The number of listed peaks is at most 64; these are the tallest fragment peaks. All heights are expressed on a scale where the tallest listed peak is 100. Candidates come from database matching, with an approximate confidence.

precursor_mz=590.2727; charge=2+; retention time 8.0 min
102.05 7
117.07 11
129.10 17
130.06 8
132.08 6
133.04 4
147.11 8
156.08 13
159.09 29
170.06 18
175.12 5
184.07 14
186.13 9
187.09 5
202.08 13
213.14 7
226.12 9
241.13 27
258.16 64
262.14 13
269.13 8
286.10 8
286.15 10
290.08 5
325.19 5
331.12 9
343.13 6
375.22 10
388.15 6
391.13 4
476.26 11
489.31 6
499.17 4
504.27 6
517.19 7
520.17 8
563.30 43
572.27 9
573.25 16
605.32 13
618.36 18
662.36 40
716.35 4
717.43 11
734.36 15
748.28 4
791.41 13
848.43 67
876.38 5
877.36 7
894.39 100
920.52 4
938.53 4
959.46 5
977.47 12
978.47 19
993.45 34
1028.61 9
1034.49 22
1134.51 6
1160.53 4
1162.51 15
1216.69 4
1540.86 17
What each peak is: 102.05 is immonium E; 129.10 is y1-H2O; 133.04 is immonium C(cam); 147.11 is y1; 159.09 is immonium W; 258.16 is a2; 262.14 is y2; 286.15 is b2; 375.22 is y3; 391.13 is internal C(+57.02)ET; 504.27 is y4; 520.17 is internal C(+57.02)ETE; 605.32 is y5; 716.35 is y6-H2O; 734.36 is y6; 876.38 is y7-H2O; 877.36 is y7-NH3; 894.39 is y7; 993.45 is y8
Ranked matches:
* WVC(+57.02)ETELDK: 99%
Chemical formula: C51H78N12O18S | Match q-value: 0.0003 | Measured neutral mass: 1178.531 Da | Stretches of unproven order: none

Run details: The proteins had been digested by trypsin. Measurements were performed with Orbitrap Fusion Lumos as the instrument.